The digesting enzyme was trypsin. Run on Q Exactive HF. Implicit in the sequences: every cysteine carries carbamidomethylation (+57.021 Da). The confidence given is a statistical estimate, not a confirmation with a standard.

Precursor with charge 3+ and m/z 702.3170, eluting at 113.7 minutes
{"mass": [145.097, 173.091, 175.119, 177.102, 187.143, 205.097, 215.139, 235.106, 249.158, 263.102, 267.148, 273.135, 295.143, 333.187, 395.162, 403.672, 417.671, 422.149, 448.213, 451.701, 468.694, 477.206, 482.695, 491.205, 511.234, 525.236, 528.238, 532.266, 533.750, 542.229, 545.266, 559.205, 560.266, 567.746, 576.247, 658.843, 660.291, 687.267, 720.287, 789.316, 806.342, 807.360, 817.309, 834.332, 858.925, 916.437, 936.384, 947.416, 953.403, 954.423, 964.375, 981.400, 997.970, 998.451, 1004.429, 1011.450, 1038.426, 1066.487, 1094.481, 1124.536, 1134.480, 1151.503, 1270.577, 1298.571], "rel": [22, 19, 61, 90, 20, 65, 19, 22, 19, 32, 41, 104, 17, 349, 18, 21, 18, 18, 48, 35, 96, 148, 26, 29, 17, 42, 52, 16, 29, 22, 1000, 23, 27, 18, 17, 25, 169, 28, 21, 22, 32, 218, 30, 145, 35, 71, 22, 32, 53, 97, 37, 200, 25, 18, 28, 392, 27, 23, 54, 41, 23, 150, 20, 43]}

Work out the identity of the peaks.
  545.266 y5
  1011.450 y9
  333.187 y3
  807.360 y7
  981.400 b8
  660.291 y6
  1151.503 b10
  834.332 b7
  273.135 y5 2+
  954.423 y8
  177.102 a2
  205.097 b2
  175.119 y1
  1094.481 b9
  953.403 a8
  528.238 y5-NH3
  448.213 y4
  1298.571 b11
  1124.536 y10
  267.148 int. FF-CO
  964.375 b8-NH3
  263.102 int. FD
  806.342 a7
  817.309 b7-NH3
  491.205 b8 2+
  560.266 b5
  482.695 b8-NH3 2+
  1134.480 b10-NH3
  1066.487 a9
  559.205 int. FHCN
  235.106 int. FD-CO
  720.287 b6
  1270.577 a11
  567.746 b10-NH3 2+
  417.671 b7 2+
  422.149 int. CNF
  295.143 int. FF
  532.266 a5

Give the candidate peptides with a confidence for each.
1. FGAFHCNFLGFFDPDGTR	near certain, 99%

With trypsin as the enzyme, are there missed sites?
No missed sites.

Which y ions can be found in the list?
y1, y3, y4, y5, y6, y7, y8, y9 and y10.